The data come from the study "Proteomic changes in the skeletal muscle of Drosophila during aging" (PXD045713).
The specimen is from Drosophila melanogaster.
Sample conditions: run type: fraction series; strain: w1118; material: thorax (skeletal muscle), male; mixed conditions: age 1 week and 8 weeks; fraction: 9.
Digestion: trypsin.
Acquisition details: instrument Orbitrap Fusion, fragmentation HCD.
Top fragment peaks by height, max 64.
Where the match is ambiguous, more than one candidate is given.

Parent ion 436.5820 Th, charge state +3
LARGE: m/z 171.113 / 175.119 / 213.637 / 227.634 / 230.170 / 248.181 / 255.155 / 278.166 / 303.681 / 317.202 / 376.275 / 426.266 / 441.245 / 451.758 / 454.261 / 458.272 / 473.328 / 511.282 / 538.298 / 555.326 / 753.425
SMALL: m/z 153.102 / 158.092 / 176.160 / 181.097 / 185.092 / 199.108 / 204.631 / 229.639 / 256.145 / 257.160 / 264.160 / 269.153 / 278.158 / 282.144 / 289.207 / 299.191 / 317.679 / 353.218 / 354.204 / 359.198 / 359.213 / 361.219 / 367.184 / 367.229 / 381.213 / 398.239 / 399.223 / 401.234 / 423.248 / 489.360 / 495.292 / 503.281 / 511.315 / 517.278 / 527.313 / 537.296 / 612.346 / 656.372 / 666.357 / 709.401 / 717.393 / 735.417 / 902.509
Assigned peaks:
y1-17	158.09
int TP-28	171.11
y1	175.12
int TP-18	181.10
int PS	185.09
int TP	199.11
b2^2+	227.63
y4^2+	229.64
tag ion	230.17
y2-17	257.16
b3-18^2+	269.15
b3^2+	278.16
y5^2+	278.17
int PPS	282.14
a1	289.21
b1	317.20
b4-18^2+	317.68
y3	361.22
int PPSV	381.21
a2	426.27
y4-17	441.25
b2	454.26
y4	458.27
a3	527.31
b3-18	537.30
y5-17	538.30
y5	555.33
y6	656.37
y7-18	735.42
y7	753.43
Leading candidate: (+229.16)-SHTPTPPSVR
Match probability: 0.99
PTMs: a TMT 6/10/11-plex tag on the N-terminus
Formula: C54[13C]4H95N16[15N]O17
Cleavages seen: 8 of 9
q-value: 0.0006
Taxon: Drosophila melanogaster
Observed mass: 1306.724 Da